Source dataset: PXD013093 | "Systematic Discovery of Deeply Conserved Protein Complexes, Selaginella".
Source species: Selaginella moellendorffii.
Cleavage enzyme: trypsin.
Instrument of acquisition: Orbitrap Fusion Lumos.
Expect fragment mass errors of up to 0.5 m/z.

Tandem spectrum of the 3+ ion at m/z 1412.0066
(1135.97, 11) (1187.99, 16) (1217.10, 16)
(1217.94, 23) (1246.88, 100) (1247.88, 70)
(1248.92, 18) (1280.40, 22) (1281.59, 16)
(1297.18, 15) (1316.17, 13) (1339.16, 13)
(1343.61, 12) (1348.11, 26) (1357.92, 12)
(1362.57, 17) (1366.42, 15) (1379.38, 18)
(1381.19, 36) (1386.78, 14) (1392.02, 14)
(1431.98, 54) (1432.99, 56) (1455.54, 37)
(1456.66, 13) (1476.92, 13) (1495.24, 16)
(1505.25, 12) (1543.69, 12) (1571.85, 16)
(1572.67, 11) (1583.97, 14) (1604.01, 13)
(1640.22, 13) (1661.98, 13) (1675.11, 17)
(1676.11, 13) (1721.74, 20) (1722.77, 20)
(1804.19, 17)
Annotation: y11 (1246.88), y13 +GQ (1431.98), y28^2+ (1640.22), y29^2+ +Y (1721.74), b14 (1604.01), b15 +A (1675.11), b27^2+ (1543.69), y12-NH3 (1357.92), y11 13C (1247.88), y13 13C (1432.99), b15 13C (1676.11)
Interpretation: ASSLAYSIYDYLQQAQYNNYFDAIGQPSEAAQLEFVR
ID confidence: weak, 60%
Neutral mass: 4232.998 Da